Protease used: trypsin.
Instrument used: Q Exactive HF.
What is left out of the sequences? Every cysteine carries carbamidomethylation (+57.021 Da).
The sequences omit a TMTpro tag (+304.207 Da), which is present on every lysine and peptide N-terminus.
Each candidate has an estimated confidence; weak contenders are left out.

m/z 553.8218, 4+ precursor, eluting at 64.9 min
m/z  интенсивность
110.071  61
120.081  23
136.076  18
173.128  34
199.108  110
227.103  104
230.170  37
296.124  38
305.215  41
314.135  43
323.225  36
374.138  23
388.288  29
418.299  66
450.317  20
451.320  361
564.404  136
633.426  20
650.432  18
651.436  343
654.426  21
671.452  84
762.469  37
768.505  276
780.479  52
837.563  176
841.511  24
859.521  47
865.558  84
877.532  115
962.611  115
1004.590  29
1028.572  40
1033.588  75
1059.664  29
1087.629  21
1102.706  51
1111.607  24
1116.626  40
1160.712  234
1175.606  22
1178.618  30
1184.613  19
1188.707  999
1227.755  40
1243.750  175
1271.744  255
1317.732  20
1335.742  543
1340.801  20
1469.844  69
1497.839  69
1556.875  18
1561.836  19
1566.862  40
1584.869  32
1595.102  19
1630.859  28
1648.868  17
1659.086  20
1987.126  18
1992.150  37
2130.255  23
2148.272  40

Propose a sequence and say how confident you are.
- LPRPPPPEM(ox)PESLK 99%

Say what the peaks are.
1188.707: b_8, 1335.742: b_9, 451.320: y_1, 651.436: y_3, 768.505: b_4, 1271.744: b_9-CH4SO, 1160.712: a_8, 837.563: a_5, 564.404: y_2, 962.611: b_6, 877.532: y_5, 199.108: int. PE-CO, 227.103: int. PE, 865.558: b_5, 671.452: b_3, 1497.839: b_11-CH4SO, 418.299: b_1, 780.479: y_4, 859.521: y_5-H2O, 314.135: int. PES, 305.215: cleaved tag, 296.124: int. PES-H2O, 762.469: y_4-H2O, 1584.869: b_12-CH4SO, 1059.664: b_7, 1630.859: b_12-H2O, 374.138: int. PEM(ox), 654.426: b_3-NH3, 633.426: y_3-H2O, 1317.732: b_9-H2O, 1561.836: b_11, 1648.868: b_12

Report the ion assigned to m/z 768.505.
The ion at m/z 768.505 is b_4, corresponding to the first 4 residues (LPRP), charge 1+.